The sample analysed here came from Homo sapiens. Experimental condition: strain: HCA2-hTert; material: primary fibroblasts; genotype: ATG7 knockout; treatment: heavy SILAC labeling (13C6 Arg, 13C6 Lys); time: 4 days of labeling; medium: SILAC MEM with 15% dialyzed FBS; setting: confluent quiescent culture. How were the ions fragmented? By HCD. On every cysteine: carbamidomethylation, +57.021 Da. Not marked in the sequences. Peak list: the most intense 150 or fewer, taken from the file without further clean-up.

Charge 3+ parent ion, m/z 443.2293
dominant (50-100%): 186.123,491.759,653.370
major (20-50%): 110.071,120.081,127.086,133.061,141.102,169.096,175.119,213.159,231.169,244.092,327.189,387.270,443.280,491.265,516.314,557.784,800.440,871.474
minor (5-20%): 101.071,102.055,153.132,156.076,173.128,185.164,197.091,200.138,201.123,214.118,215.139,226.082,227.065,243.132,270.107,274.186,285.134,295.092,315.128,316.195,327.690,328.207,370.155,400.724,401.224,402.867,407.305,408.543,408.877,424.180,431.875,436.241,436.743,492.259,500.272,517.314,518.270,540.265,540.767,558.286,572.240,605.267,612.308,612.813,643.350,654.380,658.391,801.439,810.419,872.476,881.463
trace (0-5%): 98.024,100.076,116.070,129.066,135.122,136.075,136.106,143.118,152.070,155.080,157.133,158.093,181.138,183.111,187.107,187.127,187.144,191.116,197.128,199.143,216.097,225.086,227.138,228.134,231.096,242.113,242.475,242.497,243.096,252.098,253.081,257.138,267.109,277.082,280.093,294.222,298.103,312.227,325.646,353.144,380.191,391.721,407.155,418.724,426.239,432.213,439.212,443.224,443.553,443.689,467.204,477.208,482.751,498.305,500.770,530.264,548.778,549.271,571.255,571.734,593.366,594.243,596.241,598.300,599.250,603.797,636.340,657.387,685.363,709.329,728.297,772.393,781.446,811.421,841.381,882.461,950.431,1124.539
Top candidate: NVDQAFHELVR
Confidence: 0.99
Not ruled out: none
Cleavages seen: 9 of 10
Taxon: Homo sapiens
Measured neutral mass: 1326.666 Da
Peak assignments: Q immonium at 101.071, E immonium at 102.055, H immonium at 110.071, F immonium at 120.081, y1-NH3 at 158.093, y1 at 175.119, internal LV-CO at 185.164, a2 at 186.123, a2 13C at 187.127, b2-NH3 at 197.091, internal LV at 213.159, b2 at 214.118, internal EL-CO at 215.139, internal DQ-CO at 216.097, internal EL at 243.132, internal DQ at 244.092, internal FH-CO at 257.138, internal HE at 267.109, y2 at 274.186, internal FH at 285.134, internal DQA at 315.128, y5^2+ at 327.189, y5^2+ 13C at 327.690, internal HEL at 380.191, y3 at 387.270, y6-H2O^2+ at 391.721, y6^2+ at 400.724, y6^2+ 13C at 401.224, y7^2+ at 436.241, y7^2+ 13C at 436.743, y8-H2O^2+ at 491.265, y8-NH3^2+ at 491.759, y8-NH3^2+ 13C at 492.259, y4-H2O at 498.305, y8^2+ at 500.272, y8^2+ 13C at 500.770, y4 at 516.314, y4 13C at 517.314, y9-H2O^2+ at 548.778, y9-NH3^2+ at 549.271, y9^2+ at 557.784, y9^2+ 13C at 558.286, y5-NH3 at 636.340, y5 at 653.370, y5 13C at 654.380, y6 at 800.440, y6 13C at 801.439, y7 at 871.474, y7 13C at 872.476